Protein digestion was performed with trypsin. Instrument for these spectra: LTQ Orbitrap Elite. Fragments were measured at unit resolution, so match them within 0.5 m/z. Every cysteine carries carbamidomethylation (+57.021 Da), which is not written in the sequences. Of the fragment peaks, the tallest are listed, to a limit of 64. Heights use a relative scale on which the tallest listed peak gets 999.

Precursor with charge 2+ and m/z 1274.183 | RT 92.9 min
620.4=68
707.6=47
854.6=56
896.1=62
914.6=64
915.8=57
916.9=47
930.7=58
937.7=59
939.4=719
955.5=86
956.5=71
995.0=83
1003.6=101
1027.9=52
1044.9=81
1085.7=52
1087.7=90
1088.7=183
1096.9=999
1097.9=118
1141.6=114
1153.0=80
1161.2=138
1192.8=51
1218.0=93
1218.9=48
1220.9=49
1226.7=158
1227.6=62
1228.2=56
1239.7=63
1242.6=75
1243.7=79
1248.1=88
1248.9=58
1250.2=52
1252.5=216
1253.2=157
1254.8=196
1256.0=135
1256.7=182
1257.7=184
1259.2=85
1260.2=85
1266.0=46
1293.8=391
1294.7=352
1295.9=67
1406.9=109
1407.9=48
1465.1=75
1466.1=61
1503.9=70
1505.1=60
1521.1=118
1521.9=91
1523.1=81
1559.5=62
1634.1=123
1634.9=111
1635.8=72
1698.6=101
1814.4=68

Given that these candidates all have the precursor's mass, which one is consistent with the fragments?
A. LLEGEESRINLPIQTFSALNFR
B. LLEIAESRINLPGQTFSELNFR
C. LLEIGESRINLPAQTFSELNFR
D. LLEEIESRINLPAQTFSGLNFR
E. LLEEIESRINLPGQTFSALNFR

Option A.

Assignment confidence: confident, 99%
Fragment annotation:
y19^2+: 1096.9
y16^2+: 939.4
y11: 1293.8
y11 isotope: 1294.7
b11: 1254.8
a11: 1226.7
y20^2+: 1161.2
b11 isotope: 1256.0
y14: 1634.1
y13: 1521.1
b10: 1141.6
y12: 1406.9
y17^2+: 1003.6
y21^2+: 1218.0
y19-H2O^2+: 1087.7
y8: 955.5
b13: 1465.1
y13-NH3: 1503.9
y5: 620.4
b8: 914.6
b13 isotope: 1466.1
y8-H2O: 937.7
y7: 854.6
b9: 1027.9
y12 isotope: 1407.9
y6: 707.6